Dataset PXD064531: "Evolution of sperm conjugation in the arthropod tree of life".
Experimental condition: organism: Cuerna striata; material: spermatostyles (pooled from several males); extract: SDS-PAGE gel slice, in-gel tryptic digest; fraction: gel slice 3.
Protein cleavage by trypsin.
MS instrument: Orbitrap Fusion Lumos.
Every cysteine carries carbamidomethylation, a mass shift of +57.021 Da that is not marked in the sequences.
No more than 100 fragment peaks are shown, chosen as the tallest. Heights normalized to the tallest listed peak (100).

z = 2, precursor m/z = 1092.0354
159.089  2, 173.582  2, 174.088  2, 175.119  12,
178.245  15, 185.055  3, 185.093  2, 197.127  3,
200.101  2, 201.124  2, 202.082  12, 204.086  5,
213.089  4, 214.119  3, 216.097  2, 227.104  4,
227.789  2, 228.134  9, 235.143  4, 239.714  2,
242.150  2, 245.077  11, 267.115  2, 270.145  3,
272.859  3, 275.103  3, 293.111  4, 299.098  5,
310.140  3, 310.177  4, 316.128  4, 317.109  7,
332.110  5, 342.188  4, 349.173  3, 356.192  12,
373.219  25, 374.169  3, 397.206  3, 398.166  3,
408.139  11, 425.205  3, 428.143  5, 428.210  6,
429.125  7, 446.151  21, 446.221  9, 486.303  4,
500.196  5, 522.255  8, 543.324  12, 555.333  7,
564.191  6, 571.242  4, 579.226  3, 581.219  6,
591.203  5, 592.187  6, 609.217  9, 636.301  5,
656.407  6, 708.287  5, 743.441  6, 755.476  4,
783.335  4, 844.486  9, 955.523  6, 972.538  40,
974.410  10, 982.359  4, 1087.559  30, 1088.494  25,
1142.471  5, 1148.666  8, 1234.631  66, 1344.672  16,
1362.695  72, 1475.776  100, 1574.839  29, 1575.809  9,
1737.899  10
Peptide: NSDEYVIQFDQTSLGLPTR 0.99
Mods: none | Monoisotopic mass: 2182.0542 Da | Bond coverage: 15 of 18 | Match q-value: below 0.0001 | Observed mass: 2182.056 Da
Peak labels: 174.088 is a2, 175.119 is y1, 185.055 is b2-NH3, 201.124 is int. SL, 202.082 is b2, 242.150 is int. IQ, 245.077 is int. DE, 275.103 is int. EY-H2O, 293.111 is int. EY, 299.098 is b3-H2O, 317.109 is b3, 332.110 is int. SDE, 356.192 is y3-NH3, 373.219 is y3, 408.139 is int. DEY, 428.143 is b4-H2O, 429.125 is b4-NH3, 446.151 is b4, 486.303 is y4, 543.324 is y5, 581.219 is a5, 591.203 is b5-H2O, 592.187 is b5-NH3, 609.217 is b5, 656.407 is y6, 708.287 is b6, 743.441 is y7, 844.486 is y8, 955.523 is y9-NH3, 972.538 is y9, 1234.631 is y11, 1362.695 is y12, 1475.776 is y13, 1574.839 is y14, 1737.899 is y15